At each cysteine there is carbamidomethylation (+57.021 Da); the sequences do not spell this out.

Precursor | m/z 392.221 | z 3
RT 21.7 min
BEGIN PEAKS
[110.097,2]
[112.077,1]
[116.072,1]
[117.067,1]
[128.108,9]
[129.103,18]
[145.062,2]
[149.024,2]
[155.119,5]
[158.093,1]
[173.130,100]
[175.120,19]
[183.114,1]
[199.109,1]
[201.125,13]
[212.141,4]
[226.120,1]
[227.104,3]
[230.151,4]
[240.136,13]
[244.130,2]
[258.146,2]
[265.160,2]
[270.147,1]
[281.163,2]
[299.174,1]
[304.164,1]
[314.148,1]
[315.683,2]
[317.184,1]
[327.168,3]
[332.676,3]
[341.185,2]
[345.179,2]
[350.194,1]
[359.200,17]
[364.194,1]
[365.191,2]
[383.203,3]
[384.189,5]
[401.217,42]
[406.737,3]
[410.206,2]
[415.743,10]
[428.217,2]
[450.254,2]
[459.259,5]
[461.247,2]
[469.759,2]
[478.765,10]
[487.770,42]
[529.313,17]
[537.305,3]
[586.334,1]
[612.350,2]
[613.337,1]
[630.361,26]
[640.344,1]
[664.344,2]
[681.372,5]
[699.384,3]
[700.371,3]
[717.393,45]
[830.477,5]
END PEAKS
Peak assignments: y1 at 175.120, y2 at 304.164, y3 at 401.217, y4 at 529.313, y4++ at 265.160, y5 at 630.361, y5++ at 315.683, y6 at 717.393, y6++ at 359.200, y7 at 830.477, y7++ at 415.743, y8++ at 459.259, y9++ at 487.770, y10++ at 537.305, b2 at 201.125, b3 at 258.146, b4 at 345.179, y1-NH3 at 158.093, y3-H2O at 383.203, y3-NH3 at 384.189, y5-H2O at 612.350, y5-NH3 at 613.337, y6-H2O at 699.384, y6-NH3 at 700.371, y6-H2O++ at 350.194, y7-H2O++ at 406.737, y8-H2O++ at 450.254, y9-H2O++ at 478.765, b2-H2O at 183.114, b3-H2O at 240.136, b4-H2O at 327.168, a2 at 173.130, a3 at 230.151, a4 at 317.184, internal GS-CO at 117.067, internal GS at 145.062, internal PE-CO at 199.109, internal VGS-H2O at 226.120, internal PE at 227.104, internal VGS at 244.130
First choice: TVGSLSTKPER, 0.99
Mods: none
Formula: C49H87N15O18
Share of listed intensity explained: 85%
Backbone bonds with an ion: 10 of 10
Species: Homo sapiens
Residues whose order the peaks leave open: none

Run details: Derived from Homo sapiens. The method of fragmentation was HCD.